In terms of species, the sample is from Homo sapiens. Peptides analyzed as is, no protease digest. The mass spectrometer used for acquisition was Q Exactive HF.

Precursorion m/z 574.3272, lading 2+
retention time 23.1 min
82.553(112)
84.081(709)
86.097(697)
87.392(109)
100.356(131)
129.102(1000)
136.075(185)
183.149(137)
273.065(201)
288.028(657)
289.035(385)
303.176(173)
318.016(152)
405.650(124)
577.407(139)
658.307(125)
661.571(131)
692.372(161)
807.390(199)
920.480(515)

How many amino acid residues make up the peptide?
It has 9 residues.

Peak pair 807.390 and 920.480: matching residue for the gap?
Between the peaks lies a gap of 113.090, matching leucine or isoleucine (L/I), for which the residue mass is 113.084.

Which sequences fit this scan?
KVLDIFEQR, probability 99%

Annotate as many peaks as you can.
  84.081 Imm-K-NH3
  86.097 Imm-L/I
  920.480 y7
  807.390 y6
  303.176 y2
  692.372 y5

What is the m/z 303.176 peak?
The signal at m/z 303.176 is annotated y2: the last 2 residues (QR), charge 1+.

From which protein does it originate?
Rho guanine nucleotide exchange factor 40 (ARHGEF40, Q8TER5), residues 852 to 860.

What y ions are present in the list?
y2, y5, y6 and y7.